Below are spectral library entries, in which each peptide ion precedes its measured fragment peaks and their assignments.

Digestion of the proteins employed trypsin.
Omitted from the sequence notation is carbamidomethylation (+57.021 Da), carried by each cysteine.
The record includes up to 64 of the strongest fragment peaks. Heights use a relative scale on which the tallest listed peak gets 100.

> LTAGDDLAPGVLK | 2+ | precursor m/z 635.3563
(101.071 7) internal-AG-CO,
(102.055 6),
(110.071 31),
(120.081 27),
(129.066 6) internal-AG,
(129.102 27) y1-H2O,
(130.086 10) y1-NH3,
(136.075 27),
(142.123 22),
(143.118 7),
(145.097 16) internal-TA-CO,
(147.113 21) y1,
(155.082 6) internal-PG,
(169.061 7),
(169.133 8),
(171.113 6),
(173.092 14) internal-TA,
(173.128 7),
(175.119 25),
(185.165 6),
(186.087 27),
(186.123 6),
(187.144 49) a2,
(197.128 41) b2-H2O,
(201.123 8),
(215.139 33) b2,
(216.254 6),
(216.267 6),
(228.134 7),
(242.150 6),
(244.093 6) internal-AGD,
(249.160 6),
(251.150 7),
(254.149 13) internal-PGV,
(260.196 16) y2,
(262.118 7),
(266.125 7),
(268.165 12) b3-H2O,
(354.213 6),
(359.120 6) internal-AGDD,
(367.233 11) internal-PGVL,
(371.240 15),
(444.210 5),
(485.757 21),
(513.339 100) y5,
(518.308 8),
(542.298 6),
(564.289 6),
(565.292 6),
(584.375 34) y6,
(626.330 6),
(697.460 13) y7,
(704.386 15),
(705.390 24),
(812.487 19) y8,
(832.445 14),
(833.448 32),
(927.514 7) y9,
(969.505 9),
(970.506 29),
(984.534 41) y10,
(1055.571 51) y11,
(1083.590 9),
(1156.618 18) y12
Conf.: very strong, 99%

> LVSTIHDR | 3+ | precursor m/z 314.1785
(102.055 6),
(110.072 58) immonium H,
(112.087 5) immonium R-NH3,
(116.071 13),
(120.081 41),
(129.102 100),
(130.086 29),
(136.076 44),
(147.113 40),
(158.092 6) y1-NH3,
(161.092 6),
(166.061 16),
(173.128 5),
(175.111 5),
(175.119 75) y1,
(185.165 38) a2,
(187.144 18),
(189.087 14),
(208.653 10),
(214.106 25) y3++,
(223.156 5),
(223.622 6),
(237.135 21),
(240.134 13),
(246.156 40),
(251.150 14),
(258.144 12),
(270.192 21),
(270.648 18) y4++,
(272.172 4),
(285.134 11),
(288.203 10),
(290.145 15) y2,
(309.150 6),
(338.182 12),
(342.127 5),
(346.676 5),
(356.172 10) y6-NH3++,
(361.182 6),
(362.184 10),
(364.687 23) y6++,
(370.195 5),
(370.697 31),
(371.762 11),
(382.201 11),
(405.688 11),
(420.232 6),
(425.191 5),
(427.205 48) y3,
(443.202 12),
(446.234 23),
(449.178 6),
(452.334 16),
(480.329 10),
(490.244 5),
(506.260 11),
(540.289 36) y4,
(603.325 12),
(617.289 6),
(635.302 13),
(641.336 19) y5,
(681.291 5),
(699.301 13),
(728.364 23) y6
Conf.: very strong, 99%

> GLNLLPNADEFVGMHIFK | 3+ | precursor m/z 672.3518
(110.071 20) immonium H,
(120.081 65) immonium F,
(129.102 28) y1-H2O,
(130.086 13) y1-NH3,
(136.076 31),
(143.118 84) a2,
(147.113 21) y1,
(157.133 13),
(159.091 11),
(171.113 46) b2,
(175.119 17),
(183.149 15),
(186.087 13) internal-NA,
(199.180 11),
(200.139 44) internal-LN-CO,
(203.121 26),
(211.180 16),
(212.103 53) internal-PN,
(221.128 21),
(228.134 42) internal-LN,
(231.116 10),
(239.175 13),
(240.134 10),
(283.140 22) internal-PNA,
(285.155 100) b3,
(288.137 24) internal-VGM,
(294.181 32) y2,
(316.096 13),
(326.128 13) internal-GMH,
(341.218 24) internal-LNL,
(353.217 20),
(370.244 23) a4,
(381.139 14),
(385.255 19),
(398.167 30) internal-PNAD,
(398.239 42) b4,
(407.264 11) y3,
(439.211 11) internal-GMHI,
(466.301 29),
(511.322 10) b5,
(527.210 13) internal-PNADE,
(544.323 18) y4,
(549.737 18),
(651.328 14),
(683.419 21),
(732.384 58) y6,
(744.353 13) y13-NH3++,
(752.864 67) y13++,
(782.366 13),
(796.503 23),
(809.410 14) y14++,
(809.910 22) y14++ iso1,
(831.452 29) y7,
(896.596 15),
(943.569 29),
(978.522 23) y8,
(1098.472 12),
(1107.563 24) y9,
(1113.677 27),
(1211.548 13),
(1222.593 21) y10,
(1293.627 28) y11,
(1407.672 17) y12,
(1504.721 16) y13
Conf.: very strong, 99%

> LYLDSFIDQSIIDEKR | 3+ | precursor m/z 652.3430
(110.071 6),
(120.081 46) immonium F,
(129.102 15),
(130.086 6),
(136.076 100) immonium Y,
(147.113 9),
(157.133 6),
(173.128 6) internal-SI-CO,
(175.119 24) y1,
(183.149 7),
(185.128 6),
(185.164 7),
(199.180 7),
(201.123 13) internal-SI,
(207.113 12) internal-SF-CO,
(211.144 5),
(213.160 6),
(219.113 8),
(229.118 12) internal-LD,
(233.165 13) internal-FI-CO,
(235.107 11) internal-SF,
(240.134 12) internal-EK-H2O,
(249.159 93) a2,
(258.144 7) internal-EK,
(261.159 7) internal-FI,
(263.139 30),
(270.144 8),
(277.154 33) b2,
(291.133 17),
(298.139 6) internal-LDS-H2O,
(303.214 15) y2,
(316.149 9) internal-LDS,
(332.124 17) internal-DSF-H2O,
(350.134 9) internal-DSF,
(392.179 5) internal-YLD,
(417.213 10),
(432.256 16) y3,
(435.223 5),
(438.201 6),
(445.209 7),
(463.218 12) internal-LDSF,
(491.245 7),
(547.283 16) y4,
(552.289 7) y9++,
(606.271 5),
(608.828 7) y10++,
(660.366 26) y5,
(682.363 6) y11++,
(725.881 10) y12++,
(726.380 12) y12++ iso1,
(753.339 14),
(773.451 15) y6,
(783.389 8) y13++,
(839.935 9) y14++,
(860.482 27) y7,
(866.422 12),
(877.416 9),
(971.515 9) y8-NH3,
(988.540 17) y8,
(1013.491 12),
(1090.528 5),
(1103.567 44) y9,
(1216.652 16) y10,
(1301.658 5)
Conf.: very strong, 99%

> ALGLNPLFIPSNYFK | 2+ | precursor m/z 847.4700
(101.071 7),
(102.055 6),
(104.053 6),
(110.072 15),
(120.081 32) immonium F,
(129.102 23) y1-H2O,
(130.086 8) y1-NH3,
(136.076 33) immonium Y,
(141.066 6),
(143.118 24),
(147.113 17) y1,
(157.133 17) a2,
(159.091 8),
(171.113 16),
(173.092 8),
(173.128 6),
(175.119 15),
(183.149 20),
(185.128 22) b2,
(187.144 6),
(197.129 5),
(200.103 7),
(200.139 6),
(201.087 12),
(201.123 10),
(211.144 15),
(212.103 11),
(215.139 6),
(226.118 5),
(228.134 9),
(229.118 5),
(237.123 7),
(242.150 42) b3,
(244.093 6),
(254.150 6),
(283.143 5),
(285.155 13) internal-GLN,
(294.181 8) y2,
(311.171 10),
(317.218 6),
(325.186 9) internal-LNP,
(327.239 19) a4,
(339.165 6),
(355.233 8) b4,
(356.193 15),
(358.212 12) internal-PLF,
(424.255 13),
(430.301 5),
(448.219 6),
(452.250 7) b5-NH3,
(457.280 6),
(469.277 6) b5,
(472.253 6) internal-NPLF,
(476.213 7),
(623.280 7),
(752.359 7),
(769.386 100),
(798.481 6),
(868.454 24) y7,
(993.521 7),
(1015.524 28) y8,
(1128.606 8) y9,
(1225.660 52) y10,
(1339.698 13) y11
Conf.: very strong, 99%